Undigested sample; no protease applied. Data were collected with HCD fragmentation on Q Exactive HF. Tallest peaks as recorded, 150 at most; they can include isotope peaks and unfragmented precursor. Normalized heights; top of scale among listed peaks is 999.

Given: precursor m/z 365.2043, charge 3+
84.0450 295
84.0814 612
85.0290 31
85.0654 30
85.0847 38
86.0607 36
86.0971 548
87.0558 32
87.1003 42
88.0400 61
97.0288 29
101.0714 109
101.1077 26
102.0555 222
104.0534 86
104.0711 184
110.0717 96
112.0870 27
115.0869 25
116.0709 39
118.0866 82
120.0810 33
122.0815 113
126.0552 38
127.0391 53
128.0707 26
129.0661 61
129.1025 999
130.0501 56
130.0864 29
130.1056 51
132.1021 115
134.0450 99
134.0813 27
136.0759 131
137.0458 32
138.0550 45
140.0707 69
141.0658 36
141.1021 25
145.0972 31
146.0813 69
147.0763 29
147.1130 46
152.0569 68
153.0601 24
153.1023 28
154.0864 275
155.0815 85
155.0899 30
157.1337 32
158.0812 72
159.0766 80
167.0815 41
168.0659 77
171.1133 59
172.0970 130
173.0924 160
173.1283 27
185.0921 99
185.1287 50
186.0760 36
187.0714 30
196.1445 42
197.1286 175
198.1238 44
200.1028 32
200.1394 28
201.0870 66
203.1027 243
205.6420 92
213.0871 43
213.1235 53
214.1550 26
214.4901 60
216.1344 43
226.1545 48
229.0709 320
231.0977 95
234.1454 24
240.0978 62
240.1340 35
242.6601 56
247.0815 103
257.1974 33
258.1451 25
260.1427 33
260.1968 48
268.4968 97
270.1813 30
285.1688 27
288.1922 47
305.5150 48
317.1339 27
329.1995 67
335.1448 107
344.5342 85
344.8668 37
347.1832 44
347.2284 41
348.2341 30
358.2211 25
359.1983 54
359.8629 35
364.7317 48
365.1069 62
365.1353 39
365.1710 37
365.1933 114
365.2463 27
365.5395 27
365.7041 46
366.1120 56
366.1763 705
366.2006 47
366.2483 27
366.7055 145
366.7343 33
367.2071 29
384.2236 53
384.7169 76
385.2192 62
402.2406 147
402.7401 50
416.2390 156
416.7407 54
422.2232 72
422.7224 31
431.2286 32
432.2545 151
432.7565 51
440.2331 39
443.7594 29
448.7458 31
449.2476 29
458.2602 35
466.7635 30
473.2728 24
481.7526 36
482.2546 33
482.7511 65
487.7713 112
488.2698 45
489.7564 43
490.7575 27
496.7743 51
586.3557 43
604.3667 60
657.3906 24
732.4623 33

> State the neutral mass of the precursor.
By the relation M = (m/z − 1.00728) × 3, M is 1092.591 Da.

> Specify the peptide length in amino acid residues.
It contains 9 residues.

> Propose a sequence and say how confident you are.
TEMKKESKL
P(correct): 99%

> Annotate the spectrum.
| m/z | ion |
|---|---|
| 84.0814 | imm(K-NH3) |
| 86.0971 | imm(L/I) |
| 84.0450 | imm(E-H2O) |
| 203.1027 | a2 |
| 102.0555 | imm(E) |
| 432.2545 | y7++ |
| 132.1021 | y1 |
| 487.7713 | y8-H2O++ |
| 231.0977 | b2 |
| 104.0534 | imm(M) |
| 604.3667 | y5 |
| 359.1983 | parent-H2O+++ |
| 432.7565 | y7++ 13C |
| 496.7743 | y8++ |
| 260.1968 | y2 |
| 488.2698 | y8-H2O++ 13C |
| 213.0871 | b2-H2O |
| 586.3557 | y5-H2O |
| 87.1003 | imm(L/I) 13C |
| 347.2284 | y3 |
| 85.0847 | imm(K-NH3) 13C |
| 481.7526 | b8++ |
| 458.2602 | y4-H2O |
| 482.2546 | b8++ 13C |
| 732.4623 | y6 |
| 101.1077 | imm(K) |
| 358.2211 | y6-NH3++ |

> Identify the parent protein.
Replication factor C subunit 1 (RFC1, P35251), residues 495 to 503.